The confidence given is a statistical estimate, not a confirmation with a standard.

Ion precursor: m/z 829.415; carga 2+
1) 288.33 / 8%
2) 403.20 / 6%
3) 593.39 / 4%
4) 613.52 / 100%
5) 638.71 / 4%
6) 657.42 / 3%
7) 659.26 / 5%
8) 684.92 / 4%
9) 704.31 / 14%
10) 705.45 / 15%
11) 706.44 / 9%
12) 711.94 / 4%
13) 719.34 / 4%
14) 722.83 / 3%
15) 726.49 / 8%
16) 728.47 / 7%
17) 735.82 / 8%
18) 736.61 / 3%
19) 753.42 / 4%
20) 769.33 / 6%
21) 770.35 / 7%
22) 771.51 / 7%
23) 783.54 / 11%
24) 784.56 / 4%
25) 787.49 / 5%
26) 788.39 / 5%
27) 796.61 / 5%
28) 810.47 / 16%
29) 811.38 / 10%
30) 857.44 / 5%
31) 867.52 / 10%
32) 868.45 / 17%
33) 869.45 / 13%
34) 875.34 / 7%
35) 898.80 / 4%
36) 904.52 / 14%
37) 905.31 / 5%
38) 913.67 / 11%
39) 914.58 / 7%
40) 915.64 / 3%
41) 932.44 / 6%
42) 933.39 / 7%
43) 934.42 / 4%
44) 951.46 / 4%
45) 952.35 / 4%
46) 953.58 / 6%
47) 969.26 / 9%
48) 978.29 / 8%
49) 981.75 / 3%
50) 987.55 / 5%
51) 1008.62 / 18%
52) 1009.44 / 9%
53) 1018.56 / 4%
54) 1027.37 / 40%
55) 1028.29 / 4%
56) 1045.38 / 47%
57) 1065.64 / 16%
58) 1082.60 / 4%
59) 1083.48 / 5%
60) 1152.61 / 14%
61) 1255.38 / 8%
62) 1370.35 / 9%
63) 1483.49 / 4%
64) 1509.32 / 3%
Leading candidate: AMSSESGPQGLPIDLR
Conf.: 99%
Modified residues: none; Monoisotopic mass: 1656.8141 Da; Bond coverage: 10 of 15; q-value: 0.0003; Order not fixed by the main ion series: A1-M2, S4-E5, P8-Q9, P12-I13, L15-R16
Labelled peaks:
1) 288.33 / 8% "y2"
2) 403.20 / 6% "y3"
3) 593.39 / 4% "b6"
4) 613.52 / 100% "y5"
5) 638.71 / 4% "unassigned"
6) 657.42 / 3% "unassigned"
7) 659.26 / 5% "unassigned"
8) 684.92 / 4% "y13²⁺"
9) 704.31 / 14% "unassigned"
10) 705.45 / 15% "unassigned"
11) 706.44 / 9% "unassigned"
12) 711.94 / 4% "unassigned"
13) 719.34 / 4% "unassigned"
14) 722.83 / 3% "unassigned"
15) 726.49 / 8% "y6"
16) 728.47 / 7% "y14²⁺"
17) 735.82 / 8% "unassigned"
18) 736.61 / 3% "unassigned"
19) 753.42 / 4% "unassigned"
20) 769.33 / 6% "unassigned"
21) 770.35 / 7% "unassigned"
22) 771.51 / 7% "unassigned"
23) 783.54 / 11% "y7"
24) 784.56 / 4% "y7 13C"
25) 787.49 / 5% "unassigned"
26) 788.39 / 5% "unassigned"
27) 796.61 / 5% "unassigned"
28) 810.47 / 16% "unassigned"
29) 811.38 / 10% "unassigned"
30) 857.44 / 5% "b9-H2O"
31) 867.52 / 10% "unassigned"
32) 868.45 / 17% "unassigned"
33) 869.45 / 13% "unassigned"
34) 875.34 / 7% "b9"
35) 898.80 / 4% "unassigned"
36) 904.52 / 14% "unassigned"
37) 905.31 / 5% "unassigned"
38) 913.67 / 11% "unassigned"
39) 914.58 / 7% "unassigned"
40) 915.64 / 3% "unassigned"
41) 932.44 / 6% "b10"
42) 933.39 / 7% "unassigned"
43) 934.42 / 4% "unassigned"
44) 951.46 / 4% "unassigned"
45) 952.35 / 4% "unassigned"
46) 953.58 / 6% "unassigned"
47) 969.26 / 9% "unassigned"
48) 978.29 / 8% "unassigned"
49) 981.75 / 3% "unassigned"
50) 987.55 / 5% "unassigned"
51) 1008.62 / 18% "y9"
52) 1009.44 / 9% "y9 13C"
53) 1018.56 / 4% "unassigned"
54) 1027.37 / 40% "b11-H2O"
55) 1028.29 / 4% "b11-H2O 13C"
56) 1045.38 / 47% "b11"
57) 1065.64 / 16% "y10"
58) 1082.60 / 4% "unassigned"
59) 1083.48 / 5% "unassigned"
60) 1152.61 / 14% "y11"
61) 1255.38 / 8% "unassigned"
62) 1370.35 / 9% "unassigned"
63) 1483.49 / 4% "unassigned"
64) 1509.32 / 3% "unassigned"

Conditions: Organism: Oryza sativa. Protease for the digest: trypsin. Spectra were acquired on LTQ Orbitrap. Low-resolution MS/MS; allow 0.5 m/z on fragment masses.